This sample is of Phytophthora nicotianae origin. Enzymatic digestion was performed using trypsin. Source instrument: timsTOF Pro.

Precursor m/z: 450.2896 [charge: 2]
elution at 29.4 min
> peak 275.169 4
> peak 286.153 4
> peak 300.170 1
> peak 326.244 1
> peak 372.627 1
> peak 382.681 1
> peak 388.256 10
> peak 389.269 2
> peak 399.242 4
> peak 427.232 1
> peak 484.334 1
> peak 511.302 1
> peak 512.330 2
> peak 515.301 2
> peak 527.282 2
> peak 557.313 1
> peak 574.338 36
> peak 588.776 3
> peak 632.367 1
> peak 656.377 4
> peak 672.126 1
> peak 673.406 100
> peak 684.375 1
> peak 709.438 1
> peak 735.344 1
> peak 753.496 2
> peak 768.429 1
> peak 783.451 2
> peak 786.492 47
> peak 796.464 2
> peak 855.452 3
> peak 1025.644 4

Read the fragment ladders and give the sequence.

With m/z 450.2896 and charge 2+, the precursor has a neutral mass of 898.565 Da.

y series from the C-terminal end, starting value H2O + H+ (19.018):
y2 275.169: +256.151 = a gap that may be K + Q (this step gives no order)
y3 388.256: +113.087 = L/I
y4 574.338: +186.082 = W
y5 673.406: +99.068 = V
y6 786.492: +113.086 = L/I
The last y ion falls 113.08 short of MH+, which corresponds to L/I

For the b series, read from the N-terminus and start from a proton (1.007):
b 326.244: +325.237 = an unread stretch
b 512.330: +186.086 = W
Delta (MH+ - H2O - last b): 369.23 = an unread stretch

From these steps alone: LLVWL[gap 256.151]. L = Leu or Ile.

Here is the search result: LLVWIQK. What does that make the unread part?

256.151 = QK (calculated 256.154)
Whole peptide: calculated 898.564 Da, measured 898.565.

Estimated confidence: 99%
Matched peaks:
  275.169 y2
  300.170 internal WI
  326.244 b3
  388.256 y3
  399.242 internal LVW
  484.334 a4
  512.330 b4
  557.313 y4-NH3
  574.338 y4
  656.377 y5-NH3
  673.406 y5
  786.492 y6